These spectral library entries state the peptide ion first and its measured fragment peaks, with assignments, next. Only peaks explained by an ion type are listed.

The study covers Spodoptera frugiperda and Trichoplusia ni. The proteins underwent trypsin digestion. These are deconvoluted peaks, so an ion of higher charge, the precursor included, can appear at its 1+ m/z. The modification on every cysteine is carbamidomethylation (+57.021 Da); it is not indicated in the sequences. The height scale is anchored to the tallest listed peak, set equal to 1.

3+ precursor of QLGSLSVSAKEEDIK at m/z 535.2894
BEGIN PEAKS
- 129.10; 0.272 = y(1)-H2O+
- 130.09; 0.115 = y(1)-NH3+
- 147.11; 0.359 = y(1)+
- 159.11; 0.113 = int SV-CO
- 187.11; 0.075 = int SV
- 214.16; 0.306 = a(2)+
- 224.14; 0.073 = b(2)-H2O+
- 225.12; 0.159 = b(2)-NH3+
- 242.19; 0.067 = y(2)-H2O+
- 260.20; 0.949 = y(2)+
- 345.18; 0.068 = int GSLS
- 369.17; 0.113 = b(4)-NH3+
- 481.28; 0.062 = b(5)-H2O+
- 502.22; 0.062 = int KEED
- 568.31; 0.183 = b(6)-H2O+
- 615.30; 0.070 = y(5)-H2O+
- 633.31; 0.162 = y(5)+
- 667.38; 0.085 = b(7)-H2O+
- 754.40; 0.060 = b(8)-H2O+
- 761.40; 0.161 = y(6)+
- 825.45; 0.078 = b(9)-H2O+
- 832.44; 0.252 = y(7)+
- 919.47; 1.000 = y(8)+
- 1018.54; 0.228 = y(9)+
- 1105.57; 0.922 = y(10)+
- 1218.66; 0.431 = y(11)+
- 1305.69; 0.134 = y(12)+
- 1326.66; 0.713 = b(13)-H2O+
- 1344.71; 0.158 = y(13)-H2O+
- 1362.71; 0.975 = y(13)+
END PEAKS
Estimated confidence: 0.99

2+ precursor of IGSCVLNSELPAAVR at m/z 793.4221
BEGIN PEAKS
- 133.04; 0.048 = imm(C(cam))
- 171.11; 0.049 = b(2)+
- 175.12; 0.087 = y(1)+
- 230.15; 0.013 = a(3)+
- 232.11; 0.039 = int CV-CO
- 240.13; 0.023 = b(3)-H2O+
- 248.07; 0.060 = int SC
- 257.16; 0.014 = y(2)-NH3+
- 258.14; 0.019 = b(3)+
- 260.11; 0.047 = int CV
- 274.19; 0.018 = y(2)+
- 287.08; 0.020 = int GSC-H2O
- 305.09; 0.078 = int GSC
- 339.20; 0.020 = int PAAV
- 345.23; 0.011 = y(3)+
- 347.14; 0.057 = int SCV
- 400.16; 0.039 = b(4)-H2O+
- 404.16; 0.093 = int GSCV
- 416.26; 0.014 = y(4)+
- 418.18; 0.063 = b(4)+
- 444.21; 0.018 = int LNSE
- 489.25; 0.099 = a(5)+
- 496.29; 0.046 = y(5)-NH3+
- 499.23; 0.047 = b(5)-H2O+
- 513.31; 0.386 = y(5)+
- 517.24; 0.056 = b(5)+
- 626.40; 0.205 = y(6)+
- 630.33; 0.019 = b(6)+
- 755.44; 0.167 = y(7)+
- 842.47; 0.437 = y(8)+
- 938.51; 0.020 = y(9)-H2O+
- 939.49; 0.097 = y(9)-NH3+
- 956.52; 0.807 = y(9)+
- 1052.57; 0.089 = y(10)-NH3+
- 1069.60; 1.000 = y(10)+
- 1151.65; 0.013 = y(11)-NH3+
- 1168.67; 0.231 = y(11)+
- 1328.71; 0.052 = y(12)+
- 1472.76; 0.039 = y(14)+
END PEAKS
Estimated confidence: 0.99